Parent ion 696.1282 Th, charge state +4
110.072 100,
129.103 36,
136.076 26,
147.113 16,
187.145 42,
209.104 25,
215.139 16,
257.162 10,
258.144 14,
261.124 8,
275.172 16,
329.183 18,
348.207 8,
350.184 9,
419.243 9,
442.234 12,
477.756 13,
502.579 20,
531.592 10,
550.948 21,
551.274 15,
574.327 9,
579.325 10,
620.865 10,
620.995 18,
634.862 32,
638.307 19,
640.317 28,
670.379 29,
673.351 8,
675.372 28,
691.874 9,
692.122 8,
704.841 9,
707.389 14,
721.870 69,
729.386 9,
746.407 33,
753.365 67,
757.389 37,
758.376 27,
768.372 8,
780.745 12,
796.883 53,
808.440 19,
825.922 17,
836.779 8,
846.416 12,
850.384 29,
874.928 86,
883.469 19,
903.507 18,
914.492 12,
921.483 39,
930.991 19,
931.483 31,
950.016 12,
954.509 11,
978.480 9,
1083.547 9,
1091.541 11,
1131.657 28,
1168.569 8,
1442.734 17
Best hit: TLNLHQTIPLHAPYVEAHATGIEQK
ID confidence: 0.99
Not ruled out: none
Error: +8.2 ppm
Observed mass: 2780.484 Da
Fragment matches: 147.113 is y1, 275.172 is y2, 574.327 is y5, 675.372 is y6, 746.407 is y7, 883.469 is y8, 442.234 is y8²⁺, 954.509 is y9, 477.756 is y9²⁺, 1083.547 is y10, 673.351 is y12²⁺, 1442.734 is y13, 721.870 is y13²⁺, 757.389 is y14²⁺, 825.922 is y15²⁺, 550.948 is y15³⁺, 930.991 is y17²⁺, 620.995 is y17³⁺, 780.745 is y21³⁺, 215.139 is b2, 329.183 is b3, 579.325 is b5, 707.389 is b6, 808.440 is b7, 1131.657 is b10, 634.862 is b11²⁺, 670.379 is b12²⁺, 914.492 is b16²⁺, 950.016 is b17²⁺, 129.103 is y1-H2O, 257.162 is y2-H2O, 258.144 is y2-NH3, 729.386 is y7-NH3, 903.507 is b8-H2O, 187.145 is a2, 691.874 is precursor-NH3⁴⁺, 209.104 is HA internal, 261.124 is PY internal, 348.207 is PLH internal, 419.243 is PLHA internal, 110.072 is imm. H, 136.076 is imm. Y, 692.122 is precursor-NH3⁴⁺ M+1
Likely co-fragmented peptide: LSKDQADYIGVSPEGPFKPDHYRY/4 at m/z 696.34, with 638.307 is y4, 758.376 is b7, 850.384 is y6, 978.480 is y7, 1091.541 is b10

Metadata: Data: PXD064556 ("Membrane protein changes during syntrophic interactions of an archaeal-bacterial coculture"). The study's record names Nitratidesulfovibrio vulgaris str. Hildenborough and Methanococcus maripaludis S2. Recorded for this sample: material: whole cells; medium: CCMA medium, anaerobic, 37 °C; time: stationary phase. The protease here was trypsin. The instrument was Orbitrap Exploris 480, and the fragmentation method was HCD.